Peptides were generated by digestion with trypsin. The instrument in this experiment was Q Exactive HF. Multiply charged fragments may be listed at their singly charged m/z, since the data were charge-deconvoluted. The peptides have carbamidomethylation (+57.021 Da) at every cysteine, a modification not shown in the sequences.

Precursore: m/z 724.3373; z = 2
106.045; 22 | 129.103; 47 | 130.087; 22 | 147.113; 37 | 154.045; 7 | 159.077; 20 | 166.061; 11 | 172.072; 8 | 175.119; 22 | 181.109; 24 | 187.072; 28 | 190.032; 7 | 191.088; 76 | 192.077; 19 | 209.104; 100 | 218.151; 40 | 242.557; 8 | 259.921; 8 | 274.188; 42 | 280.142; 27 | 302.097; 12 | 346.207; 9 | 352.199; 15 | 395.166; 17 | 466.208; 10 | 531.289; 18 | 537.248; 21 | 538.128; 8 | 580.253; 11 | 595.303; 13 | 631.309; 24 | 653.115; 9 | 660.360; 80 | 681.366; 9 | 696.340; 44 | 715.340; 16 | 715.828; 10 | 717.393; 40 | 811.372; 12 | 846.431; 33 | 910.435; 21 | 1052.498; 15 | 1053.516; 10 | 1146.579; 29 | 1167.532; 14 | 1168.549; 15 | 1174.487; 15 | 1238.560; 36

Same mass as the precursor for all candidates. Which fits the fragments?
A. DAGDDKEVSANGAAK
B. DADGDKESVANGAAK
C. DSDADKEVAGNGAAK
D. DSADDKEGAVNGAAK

Select B (DADGDKESVANGAAK).

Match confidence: 0.99
Peak assignments: 129.103 y1-H2O, 130.087 y1-NH3, 147.113 y1, 159.077 a2, 187.072 b2, 218.151 y2, 302.097 b3, 346.207 y4, 531.289 y6, 580.253 b12++, 631.309 y13++, 715.340 p-H2O++, 715.828 p-NH3++, 717.393 y8, 846.431 y9, 1146.579 y12